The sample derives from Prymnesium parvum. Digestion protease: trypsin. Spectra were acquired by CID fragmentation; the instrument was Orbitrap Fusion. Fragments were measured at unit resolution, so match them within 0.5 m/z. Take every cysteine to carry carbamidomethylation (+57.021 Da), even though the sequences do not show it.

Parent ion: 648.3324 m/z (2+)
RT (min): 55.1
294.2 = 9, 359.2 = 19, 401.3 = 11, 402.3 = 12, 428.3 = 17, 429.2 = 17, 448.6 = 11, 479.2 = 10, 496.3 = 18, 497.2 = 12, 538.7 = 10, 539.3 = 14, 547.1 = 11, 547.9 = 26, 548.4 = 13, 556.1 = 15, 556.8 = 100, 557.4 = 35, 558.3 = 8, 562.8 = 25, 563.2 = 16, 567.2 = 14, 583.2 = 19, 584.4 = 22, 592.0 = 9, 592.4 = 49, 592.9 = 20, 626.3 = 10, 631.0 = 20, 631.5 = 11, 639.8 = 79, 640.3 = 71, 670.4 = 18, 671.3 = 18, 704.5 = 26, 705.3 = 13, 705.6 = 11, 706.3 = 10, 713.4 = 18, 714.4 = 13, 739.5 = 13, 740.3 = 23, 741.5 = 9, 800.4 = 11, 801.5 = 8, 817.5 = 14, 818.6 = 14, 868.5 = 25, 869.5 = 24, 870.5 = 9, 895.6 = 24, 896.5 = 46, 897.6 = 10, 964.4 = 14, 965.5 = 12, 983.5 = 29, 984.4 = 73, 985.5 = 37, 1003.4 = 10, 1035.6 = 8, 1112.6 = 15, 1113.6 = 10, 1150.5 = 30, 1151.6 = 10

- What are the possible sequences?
  IAKDEGVSAMFK - 0.99

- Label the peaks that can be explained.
  y2 (294.2); b4 (428.3); y4-NH3 (479.2); y4 (496.3); b5-H2O (539.3); y10^2 (556.8); b5 (557.4); b5 13C (558.3); y5 (583.2); y11^2 (592.0); parent-H2O^2 (639.8); parent-NH3^2 (640.3); b7 (713.4); y7 (739.5); b8 (800.4); y8 (868.5); y9 (983.5); b10-H2O (984.4); b10-H2O 13C (985.5)

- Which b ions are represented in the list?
  b4, b5, b7 and b8.

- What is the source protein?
  ADP/ATP translocase (E6Y2P6), residues 326 to 337 (not unique: other genes encoding it, 1).

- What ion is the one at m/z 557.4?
  The ion observed at m/z 557.4 is b5. It represents the first 5 residues (IAKDE), charge 1+.